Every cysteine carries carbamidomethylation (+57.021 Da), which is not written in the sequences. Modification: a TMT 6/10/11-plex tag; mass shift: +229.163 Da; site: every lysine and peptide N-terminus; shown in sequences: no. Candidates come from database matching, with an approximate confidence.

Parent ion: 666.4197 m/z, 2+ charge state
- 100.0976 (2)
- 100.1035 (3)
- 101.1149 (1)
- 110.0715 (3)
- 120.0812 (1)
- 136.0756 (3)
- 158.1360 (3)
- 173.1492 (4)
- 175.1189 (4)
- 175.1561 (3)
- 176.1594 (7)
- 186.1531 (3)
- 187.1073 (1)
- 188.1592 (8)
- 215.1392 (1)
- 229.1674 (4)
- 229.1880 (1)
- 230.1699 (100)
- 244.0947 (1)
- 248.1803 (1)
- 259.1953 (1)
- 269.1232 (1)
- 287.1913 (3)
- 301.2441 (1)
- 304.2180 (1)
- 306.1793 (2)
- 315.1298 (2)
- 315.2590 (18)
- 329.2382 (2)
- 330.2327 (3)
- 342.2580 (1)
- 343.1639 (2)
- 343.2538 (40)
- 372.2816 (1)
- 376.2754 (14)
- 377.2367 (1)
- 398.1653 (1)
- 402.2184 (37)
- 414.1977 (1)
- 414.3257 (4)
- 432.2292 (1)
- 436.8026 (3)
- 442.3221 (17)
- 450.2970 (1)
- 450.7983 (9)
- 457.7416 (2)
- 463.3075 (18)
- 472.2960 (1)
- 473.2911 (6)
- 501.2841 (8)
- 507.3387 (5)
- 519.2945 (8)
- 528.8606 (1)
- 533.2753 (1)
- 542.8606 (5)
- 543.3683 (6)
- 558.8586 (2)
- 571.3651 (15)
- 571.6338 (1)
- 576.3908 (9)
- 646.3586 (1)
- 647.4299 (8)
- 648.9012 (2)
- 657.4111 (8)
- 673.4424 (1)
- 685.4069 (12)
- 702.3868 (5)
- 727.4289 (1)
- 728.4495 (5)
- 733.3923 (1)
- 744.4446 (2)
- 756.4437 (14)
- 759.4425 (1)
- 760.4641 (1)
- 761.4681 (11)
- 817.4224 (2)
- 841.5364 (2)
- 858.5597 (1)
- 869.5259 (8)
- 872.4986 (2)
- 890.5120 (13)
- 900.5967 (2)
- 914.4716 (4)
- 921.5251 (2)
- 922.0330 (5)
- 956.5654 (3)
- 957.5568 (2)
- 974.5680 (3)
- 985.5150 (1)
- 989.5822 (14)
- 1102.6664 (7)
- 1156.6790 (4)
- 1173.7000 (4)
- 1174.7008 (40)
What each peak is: 376.2754 is y1, 463.3075 is y2, 576.3908 is y3, 647.4299 is y4, 761.4681 is y5, 890.5120 is y6, 989.5822 is y7, 343.2538 is b1, 442.3221 is b2, 571.3651 is b3, 685.4069 is b4, 756.4437 is b5, 869.5259 is b6, 956.5654 is b7, 744.4446 is y5-NH3, 872.4986 is y6-H2O, 315.2590 is a1, 414.3257 is a2, 543.3683 is a3, 728.4495 is a5, 841.5364 is a6, 657.4111 is prec-H2O++, 315.1298 is int. ENA, 414.1977 is int. VENA, 230.1699 is tag ion
Proposed sequence: LVENALSK
Certainty: 99%
Precursor mass error: +1.7 ppm | Observed mass: 1330.825 Da | Stretches of unproven order: none

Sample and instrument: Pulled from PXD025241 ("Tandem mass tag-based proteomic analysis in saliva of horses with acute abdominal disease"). The analysed material came from Equus caballus. The sample: material: saliva; mixed conditions: acute abdominal disease and healthy horses with pooled internal standard. Protein digestion was performed with trypsin. Note that the instrument was Q Exactive Plus.